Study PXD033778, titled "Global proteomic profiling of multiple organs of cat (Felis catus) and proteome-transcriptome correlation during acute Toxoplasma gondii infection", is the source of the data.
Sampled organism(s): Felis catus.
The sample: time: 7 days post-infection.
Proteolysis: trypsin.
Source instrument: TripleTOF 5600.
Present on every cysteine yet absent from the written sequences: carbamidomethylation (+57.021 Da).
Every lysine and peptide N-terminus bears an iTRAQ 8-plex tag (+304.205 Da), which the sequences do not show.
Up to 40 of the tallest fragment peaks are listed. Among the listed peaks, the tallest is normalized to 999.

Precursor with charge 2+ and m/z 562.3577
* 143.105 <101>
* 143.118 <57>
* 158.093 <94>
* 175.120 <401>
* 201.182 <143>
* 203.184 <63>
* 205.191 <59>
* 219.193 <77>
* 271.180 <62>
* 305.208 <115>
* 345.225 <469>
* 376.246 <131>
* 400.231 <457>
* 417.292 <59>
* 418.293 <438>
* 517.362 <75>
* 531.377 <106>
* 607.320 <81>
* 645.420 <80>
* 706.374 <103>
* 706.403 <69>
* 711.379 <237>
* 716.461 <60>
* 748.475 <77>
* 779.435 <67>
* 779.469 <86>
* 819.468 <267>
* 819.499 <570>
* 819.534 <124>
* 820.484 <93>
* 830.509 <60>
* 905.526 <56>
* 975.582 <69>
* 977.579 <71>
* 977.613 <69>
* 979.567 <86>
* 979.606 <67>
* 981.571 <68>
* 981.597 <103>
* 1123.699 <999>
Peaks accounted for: y1 +R at 175.12; y6 at 748.48; b1 +A at 376.25; y1-NH3 at 158.09; y2-NH3 at 271.18
Suggested sequence: AVTIFIR [0.85]; LSAIFLR [0.05]
The evidence is split between these peptides.
Theoretical neutral mass: 1122.7068 Da; Backbone bonds with an ion: 2 of 6; Measured neutral mass: 1122.701 Da